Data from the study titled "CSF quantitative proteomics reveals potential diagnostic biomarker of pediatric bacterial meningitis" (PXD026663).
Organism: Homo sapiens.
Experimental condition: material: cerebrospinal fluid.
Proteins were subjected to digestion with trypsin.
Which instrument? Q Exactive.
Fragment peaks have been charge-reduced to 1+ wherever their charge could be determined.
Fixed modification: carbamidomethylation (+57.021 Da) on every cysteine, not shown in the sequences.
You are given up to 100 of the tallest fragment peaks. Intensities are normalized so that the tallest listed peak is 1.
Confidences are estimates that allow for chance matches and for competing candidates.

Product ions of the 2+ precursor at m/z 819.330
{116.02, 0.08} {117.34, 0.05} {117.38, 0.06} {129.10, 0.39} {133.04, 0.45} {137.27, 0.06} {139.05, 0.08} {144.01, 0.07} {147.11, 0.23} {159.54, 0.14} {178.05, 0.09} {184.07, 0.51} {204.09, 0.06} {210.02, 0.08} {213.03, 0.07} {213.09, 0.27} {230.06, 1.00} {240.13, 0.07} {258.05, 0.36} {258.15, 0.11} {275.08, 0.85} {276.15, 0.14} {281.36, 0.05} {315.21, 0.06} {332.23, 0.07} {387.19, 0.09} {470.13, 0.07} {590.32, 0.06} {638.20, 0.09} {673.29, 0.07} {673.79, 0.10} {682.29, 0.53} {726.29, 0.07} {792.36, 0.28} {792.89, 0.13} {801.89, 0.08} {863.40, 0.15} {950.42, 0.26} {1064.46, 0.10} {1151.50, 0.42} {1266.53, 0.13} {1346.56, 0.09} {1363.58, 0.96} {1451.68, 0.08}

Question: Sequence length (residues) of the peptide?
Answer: It contains 14 residues.

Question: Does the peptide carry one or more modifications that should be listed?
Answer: No, none to report.

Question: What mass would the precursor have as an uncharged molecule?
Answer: Taking the proton mass 1.00728 off the m/z and then multiplying by 2 gives 1636.645 Da.

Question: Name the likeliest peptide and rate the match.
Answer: CNPDSNSANCLEEK (confidence 99%)

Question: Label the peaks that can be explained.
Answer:
147.11,y1
276.15,y2
792.36,y6
863.40,y7
950.42,y8
1064.46,y9
1151.50,y10
1266.53,y11
1363.58,y12
682.29,y12^2
275.08,b2
129.10,y1-18
258.15,y2-18
387.19,y3-18
1346.56,y12-17
673.29,y12-18^2
673.79,y12-17^2
258.05,b2-17
470.13,b4-17
133.04,a1
213.09,int PD